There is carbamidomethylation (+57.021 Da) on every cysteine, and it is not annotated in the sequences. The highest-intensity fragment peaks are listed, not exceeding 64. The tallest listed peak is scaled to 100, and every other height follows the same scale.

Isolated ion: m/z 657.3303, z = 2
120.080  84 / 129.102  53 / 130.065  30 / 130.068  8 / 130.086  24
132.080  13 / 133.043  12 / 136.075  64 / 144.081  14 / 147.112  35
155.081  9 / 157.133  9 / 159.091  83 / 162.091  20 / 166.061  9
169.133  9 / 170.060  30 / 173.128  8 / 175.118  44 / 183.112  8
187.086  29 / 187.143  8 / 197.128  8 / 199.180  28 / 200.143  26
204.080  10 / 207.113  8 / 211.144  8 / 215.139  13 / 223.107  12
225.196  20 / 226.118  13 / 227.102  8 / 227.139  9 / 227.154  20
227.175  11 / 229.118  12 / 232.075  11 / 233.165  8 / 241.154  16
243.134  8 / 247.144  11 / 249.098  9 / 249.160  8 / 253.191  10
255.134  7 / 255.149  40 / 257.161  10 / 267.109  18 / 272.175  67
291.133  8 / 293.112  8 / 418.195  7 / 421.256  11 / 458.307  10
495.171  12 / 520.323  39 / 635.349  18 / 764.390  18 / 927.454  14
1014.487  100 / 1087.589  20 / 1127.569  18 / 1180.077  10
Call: WLSYEDVFVR, probability 99%
Theoretical neutral mass: 1312.6452 Da
Precursor mass error: +0.7 ppm
Explained intensity: 45%
Backbone bonds with an ion: 8 of 9
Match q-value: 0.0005
Organism: Homo sapiens
Observed mass: 1312.646 Da
Specificity: one end was not made by the enzyme
Stretches of unproven order: F8-V9
Fragment annotation:
120.080  84 "F immonium" / 129.102  53 "?" / 130.065  30 "?" / 130.068  8 "?" / 130.086  24 "?"
132.080  13 "?" / 133.043  12 "?" / 136.075  64 "Y immonium" / 144.081  14 "?" / 147.112  35 "?"
155.081  9 "?" / 157.133  9 "?" / 159.091  83 "W immonium" / 162.091  20 "?" / 166.061  9 "?"
169.133  9 "?" / 170.060  30 "?" / 173.128  8 "?" / 175.118  44 "y1" / 183.112  8 "?"
187.086  29 "?" / 187.143  8 "?" / 197.128  8 "?" / 199.180  28 "?" / 200.143  26 "?"
204.080  10 "?" / 207.113  8 "?" / 211.144  8 "?" / 215.139  13 "?" / 223.107  12 "?"
225.196  20 "?" / 226.118  13 "?" / 227.102  8 "?" / 227.139  9 "?" / 227.154  20 "?"
227.175  11 "?" / 229.118  12 "?" / 232.075  11 "?" / 233.165  8 "?" / 241.154  16 "?"
243.134  8 "?" / 247.144  11 "int VF" / 249.098  9 "?" / 249.160  8 "?" / 253.191  10 "?"
255.134  7 "?" / 255.149  40 "?" / 257.161  10 "y2-NH3" / 267.109  18 "?" / 272.175  67 "a2"
291.133  8 "?" / 293.112  8 "int YE" / 418.195  7 "?" / 421.256  11 "y3" / 458.307  10 "?"
495.171  12 "int SYED" / 520.323  39 "y4" / 635.349  18 "y5" / 764.390  18 "y6" / 927.454  14 "y7"
1014.487  100 "y8" / 1087.589  20 "?" / 1127.569  18 "y9" / 1180.077  10 "?"

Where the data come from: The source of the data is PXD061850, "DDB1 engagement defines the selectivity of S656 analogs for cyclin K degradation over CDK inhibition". Biological source: Homo sapiens. Experimental condition: strain: OCI-AML5; material: cells. For digestion, trypsin was used. Mass spectrometer Q Exactive HF, fragmentation HCD.